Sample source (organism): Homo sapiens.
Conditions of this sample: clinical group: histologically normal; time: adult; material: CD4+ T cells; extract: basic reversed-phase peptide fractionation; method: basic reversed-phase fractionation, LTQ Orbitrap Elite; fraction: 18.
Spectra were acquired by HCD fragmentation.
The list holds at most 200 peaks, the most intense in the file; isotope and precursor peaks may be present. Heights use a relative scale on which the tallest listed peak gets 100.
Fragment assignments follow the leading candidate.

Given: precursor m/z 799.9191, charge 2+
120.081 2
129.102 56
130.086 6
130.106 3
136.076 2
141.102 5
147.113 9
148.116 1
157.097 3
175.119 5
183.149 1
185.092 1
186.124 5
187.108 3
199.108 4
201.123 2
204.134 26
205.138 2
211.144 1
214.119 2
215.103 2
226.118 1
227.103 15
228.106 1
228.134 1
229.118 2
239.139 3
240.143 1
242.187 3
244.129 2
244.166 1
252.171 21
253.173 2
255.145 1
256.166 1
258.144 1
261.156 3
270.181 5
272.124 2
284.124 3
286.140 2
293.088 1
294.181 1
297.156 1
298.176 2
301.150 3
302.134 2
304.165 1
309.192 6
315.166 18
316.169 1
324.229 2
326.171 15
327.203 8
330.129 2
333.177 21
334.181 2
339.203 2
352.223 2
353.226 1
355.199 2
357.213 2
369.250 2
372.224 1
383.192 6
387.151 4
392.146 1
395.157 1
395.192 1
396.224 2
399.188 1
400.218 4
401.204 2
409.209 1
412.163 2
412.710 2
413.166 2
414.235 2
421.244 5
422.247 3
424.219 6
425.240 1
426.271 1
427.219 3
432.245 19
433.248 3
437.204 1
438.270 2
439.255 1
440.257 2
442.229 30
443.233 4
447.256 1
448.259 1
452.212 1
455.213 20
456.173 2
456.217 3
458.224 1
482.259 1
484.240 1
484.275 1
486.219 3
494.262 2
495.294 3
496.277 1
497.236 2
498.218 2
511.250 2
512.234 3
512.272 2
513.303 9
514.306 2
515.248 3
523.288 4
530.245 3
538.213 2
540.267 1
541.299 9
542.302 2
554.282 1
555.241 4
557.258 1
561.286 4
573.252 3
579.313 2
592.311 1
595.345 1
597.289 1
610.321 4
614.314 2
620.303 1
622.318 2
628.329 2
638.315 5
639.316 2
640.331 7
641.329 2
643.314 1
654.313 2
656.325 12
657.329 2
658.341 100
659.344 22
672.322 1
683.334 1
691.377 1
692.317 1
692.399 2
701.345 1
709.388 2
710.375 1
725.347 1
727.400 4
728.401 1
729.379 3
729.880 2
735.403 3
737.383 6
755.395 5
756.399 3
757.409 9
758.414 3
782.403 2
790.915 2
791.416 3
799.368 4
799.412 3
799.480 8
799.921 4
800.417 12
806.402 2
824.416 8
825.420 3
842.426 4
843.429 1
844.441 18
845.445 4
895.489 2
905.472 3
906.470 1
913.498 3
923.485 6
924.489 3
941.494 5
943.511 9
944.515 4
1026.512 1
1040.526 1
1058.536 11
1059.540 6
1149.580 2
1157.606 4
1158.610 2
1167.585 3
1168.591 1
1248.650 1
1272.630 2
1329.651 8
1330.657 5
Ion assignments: 561.286: y5, 658.341: y6 +P, 757.409: y7 +V, 844.441: y8 +S, 943.511: y9 +V, 1058.536: y10 +D, 1157.606: y11 +V, 1272.630: y12 +D, 1329.651: y13 +G, 729.379: y14++ +K, 270.181: b2 +(+42.01)-VK, 327.203: b3 +G, 442.229: b4 +D, 541.299: b5 +V, 656.325: b6 +D, 755.395: b7 +V, 842.426: b8 +S, 941.494: b9 +V, 640.331: y6-H2O, 1040.526: y10-H2O, 252.171: b2-H2O, 309.192: b3-H2O, 424.219: b4-H2O, 523.288: b5-H2O, 638.315: b6-H2O, 737.383: b7-H2O, 824.416: b8-H2O, 412.710: b8-H2O++, 923.485: b9-H2O, 242.187: a2, 414.235: a4, 513.303: a5, 628.329: a6, 727.400: a7, 913.498: a9, 790.915: precursor-H2O++, 799.921: precursor++, 186.124: internal-KG, 187.108: internal-VS, 201.123: internal-VE-CO, 215.103: internal-DV, 229.118: internal-VE, 272.124: internal-GDV, 284.124: internal-DVS-H2O, 286.140: internal-VEG, 301.150: internal-KGD, 302.134: internal-DVS, 330.129: internal-DVD, 339.203: internal-KVE-H2O, 357.213: internal-KVE, 387.151: internal-GDVD, 400.218: internal-KGDV, 401.204: internal-VDVS, 253.173: b2-H2O iso1, 443.233: b4 iso1, 514.306: a5 iso1, 542.302: b5 iso1, 639.316: b6-H2O iso1, 641.329: y6-H2O iso1, 657.329: b6 iso1, 659.344: y6 iso1, 728.401: a7 iso1, 729.880: y14++ iso1, 756.399: b7 iso1, 758.414: y7 iso1, 791.416: precursor-H2O++ iso1, 825.420: b8-H2O iso1, 843.429: b8 iso1, 845.445: y8 iso1, 924.489: b9-H2O iso1, 944.515: y9 iso1, 1059.540: y10 iso1, 1158.610: y11 iso1, 1330.657: y13 iso1
Matches:
* (+42.01)-VKGDVDVSVPKVEGE (0.99)
Modified residues: acetylation on the N-terminus
Monoisotopic mass: 1597.8199 Da
Matched intensity: 51%
Protein: Neuroblast differentiation-associated protein AHNAK (AHNAK, Q09666)
Residues: 1209-1223
Protein's organism: Homo sapiens
Precursor neutral mass: 1597.824 Da
Order not shown by the fragments: K11-E15